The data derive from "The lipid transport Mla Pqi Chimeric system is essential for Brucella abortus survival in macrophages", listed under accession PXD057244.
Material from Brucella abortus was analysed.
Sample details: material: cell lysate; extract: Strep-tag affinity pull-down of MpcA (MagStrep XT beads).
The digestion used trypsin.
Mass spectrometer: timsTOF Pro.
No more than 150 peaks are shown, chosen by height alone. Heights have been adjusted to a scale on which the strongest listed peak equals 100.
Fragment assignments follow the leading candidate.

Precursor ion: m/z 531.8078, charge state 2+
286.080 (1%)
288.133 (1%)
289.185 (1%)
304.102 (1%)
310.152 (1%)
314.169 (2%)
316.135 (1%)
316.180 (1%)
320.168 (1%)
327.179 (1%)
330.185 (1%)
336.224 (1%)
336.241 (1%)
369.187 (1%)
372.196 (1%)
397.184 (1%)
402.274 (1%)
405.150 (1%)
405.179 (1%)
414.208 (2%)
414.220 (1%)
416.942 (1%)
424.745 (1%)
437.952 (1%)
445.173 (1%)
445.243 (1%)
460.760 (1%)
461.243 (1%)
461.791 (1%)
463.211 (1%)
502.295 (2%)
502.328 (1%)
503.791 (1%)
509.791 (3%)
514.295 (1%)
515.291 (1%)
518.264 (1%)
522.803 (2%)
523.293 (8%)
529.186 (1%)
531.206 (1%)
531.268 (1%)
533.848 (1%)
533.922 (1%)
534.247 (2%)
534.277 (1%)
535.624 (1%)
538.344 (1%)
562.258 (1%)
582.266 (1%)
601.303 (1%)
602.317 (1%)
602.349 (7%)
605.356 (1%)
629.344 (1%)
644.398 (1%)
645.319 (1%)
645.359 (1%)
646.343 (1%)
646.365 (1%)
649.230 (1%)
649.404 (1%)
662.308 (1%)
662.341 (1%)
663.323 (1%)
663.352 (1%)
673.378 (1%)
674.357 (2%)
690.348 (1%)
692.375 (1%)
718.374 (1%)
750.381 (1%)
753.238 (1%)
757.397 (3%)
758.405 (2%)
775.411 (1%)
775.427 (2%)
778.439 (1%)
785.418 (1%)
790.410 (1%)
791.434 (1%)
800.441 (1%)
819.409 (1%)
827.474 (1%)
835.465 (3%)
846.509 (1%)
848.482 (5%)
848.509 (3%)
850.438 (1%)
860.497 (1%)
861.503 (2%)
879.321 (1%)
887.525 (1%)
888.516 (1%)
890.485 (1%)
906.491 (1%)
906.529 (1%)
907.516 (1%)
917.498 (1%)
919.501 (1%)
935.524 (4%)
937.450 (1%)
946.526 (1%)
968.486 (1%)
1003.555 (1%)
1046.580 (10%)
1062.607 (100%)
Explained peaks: 502.328 = y4, 649.404 = y5 +F, 778.439 = y6 +E, 835.465 = y7 +G, 906.491 = y8 +A, 414.208 = b4, 674.357 = b6 +FI, 775.411 = b7 +T, 445.243 = y8-NH3(2+), 397.184 = b4-NH3, 757.397 = b7-H2O, 646.365 = a6, 522.803 = precursor-H2O(2+), 523.293 = precursor-NH3(2+), 1062.607 = precursor, 758.405 = b7-H2O iso1
Leading candidate: RAGEFITLR
Match confidence: 0.90
PTMs: none
Intensity explained: 57%
Source protein: Arginine--tRNA ligase (argS, Q57DN0)
Protein positions: 403-411
Measured neutral mass: 1061.601 Da
Order not shown by the fragments: L8-R9
Further peaks fit a co-eluting peptide: KSFVAELAAK/2 at m/z 532.31, with 289.185 = y3, 402.274 = y4, 602.349 = y6, 935.524 = y9